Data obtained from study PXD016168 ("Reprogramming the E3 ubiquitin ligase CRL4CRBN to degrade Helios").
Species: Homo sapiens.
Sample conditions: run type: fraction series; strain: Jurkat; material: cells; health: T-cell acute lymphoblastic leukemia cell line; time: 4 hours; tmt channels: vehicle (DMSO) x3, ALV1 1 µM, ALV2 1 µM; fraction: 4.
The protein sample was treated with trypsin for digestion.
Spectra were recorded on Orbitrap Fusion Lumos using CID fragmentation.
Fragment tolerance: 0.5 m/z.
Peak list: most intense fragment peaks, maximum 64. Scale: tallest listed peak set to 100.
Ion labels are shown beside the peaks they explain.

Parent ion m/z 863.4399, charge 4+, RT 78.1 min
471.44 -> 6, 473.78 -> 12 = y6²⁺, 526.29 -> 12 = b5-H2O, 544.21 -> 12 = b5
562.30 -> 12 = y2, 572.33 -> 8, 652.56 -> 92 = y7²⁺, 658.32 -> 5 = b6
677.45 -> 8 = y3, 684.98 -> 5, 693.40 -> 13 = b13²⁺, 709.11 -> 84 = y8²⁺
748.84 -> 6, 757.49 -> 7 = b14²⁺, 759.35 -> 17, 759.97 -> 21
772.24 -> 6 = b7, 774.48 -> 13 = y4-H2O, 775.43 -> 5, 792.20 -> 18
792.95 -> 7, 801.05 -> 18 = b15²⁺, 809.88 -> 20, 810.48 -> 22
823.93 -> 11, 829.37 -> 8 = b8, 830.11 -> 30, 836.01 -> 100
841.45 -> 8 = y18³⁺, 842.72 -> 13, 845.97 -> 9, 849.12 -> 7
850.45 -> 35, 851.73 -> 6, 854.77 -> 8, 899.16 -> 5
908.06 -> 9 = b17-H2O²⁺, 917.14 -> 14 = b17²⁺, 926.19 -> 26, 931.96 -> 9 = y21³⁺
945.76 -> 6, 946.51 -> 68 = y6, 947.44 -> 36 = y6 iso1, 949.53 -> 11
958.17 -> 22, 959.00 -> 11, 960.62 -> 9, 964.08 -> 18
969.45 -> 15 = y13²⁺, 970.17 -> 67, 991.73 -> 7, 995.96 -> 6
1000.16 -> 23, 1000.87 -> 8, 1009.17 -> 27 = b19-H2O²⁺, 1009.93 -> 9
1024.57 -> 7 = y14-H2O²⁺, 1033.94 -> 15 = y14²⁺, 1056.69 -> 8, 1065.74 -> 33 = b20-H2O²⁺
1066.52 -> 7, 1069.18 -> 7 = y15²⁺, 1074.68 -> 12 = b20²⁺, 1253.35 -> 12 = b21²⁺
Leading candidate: NTNTINNGTQQQAQSMTTTIK(tmt)PGDDWK(tmt)
Confidence: 99%
Alternative assignments: none found
Protein: Probable ATP-dependent RNA helicase DDX6 (DDX6, P26196)
Position in protein: 47-73
Protein's organism: Homo sapiens
Precursor neutral mass: 3449.730 Da